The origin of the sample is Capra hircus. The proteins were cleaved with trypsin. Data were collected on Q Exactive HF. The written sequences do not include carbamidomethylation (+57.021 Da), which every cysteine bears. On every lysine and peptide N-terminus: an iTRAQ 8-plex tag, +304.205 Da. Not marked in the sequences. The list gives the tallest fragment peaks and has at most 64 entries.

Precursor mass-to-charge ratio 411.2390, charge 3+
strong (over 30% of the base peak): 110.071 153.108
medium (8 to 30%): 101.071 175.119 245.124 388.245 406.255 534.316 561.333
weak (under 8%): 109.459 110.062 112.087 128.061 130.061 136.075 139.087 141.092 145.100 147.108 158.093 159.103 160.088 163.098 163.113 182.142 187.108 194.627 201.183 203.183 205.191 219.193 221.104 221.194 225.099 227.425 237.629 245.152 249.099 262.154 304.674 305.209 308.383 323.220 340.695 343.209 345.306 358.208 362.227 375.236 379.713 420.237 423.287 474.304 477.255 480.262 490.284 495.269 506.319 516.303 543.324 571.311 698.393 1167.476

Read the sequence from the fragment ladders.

Precursor (3+) at m/z 411.2390: neutral mass 1230.695 Da.

y ions read from the C-terminal end; the starting point is water plus a proton (19.018):
y1 175.119: +156.101 = R
y2 262.154: +87.035 = S
y3 375.236: +113.082 = L/I
y4 474.304: +99.068 = V
y5 561.333: +87.029 = S
y6 698.393: +137.060 = H
Step from the final y ion to the whole peptide (MH+): 533.31 = a gap that fits Q + T, after taking off the terminal +304.21 (order open)

In the b series, reading runs from the N-terminus and begins at a proton (1.007):
b1 406.255: +405.248 = T with the terminal +304.21
b2 534.316: +128.061 = Q

So the match is TQHSVLSR, and its mass works out to 1230.699 Da. The masses do not tell L from I, so that choice is not read from the ladders.

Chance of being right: 99%
Peak assignments: 101.071 imm. Q, 110.071 imm. H, 112.087 imm. R-NH3, 158.093 y1-NH3, 175.119 y1, 187.108 internal-SV, 225.099 internal-HS, 245.124 y2-NH3, 262.154 y2, 340.695 y6-H2O(2+), 358.208 y3-NH3, 375.236 y3, 379.713 b4(2+), 406.255 b1, 420.237 b5-H2O(2+), 474.304 y4, 506.319 a2, 516.303 b2-H2O, 534.316 b2, 543.324 y5-H2O, 561.333 y5, 698.393 y6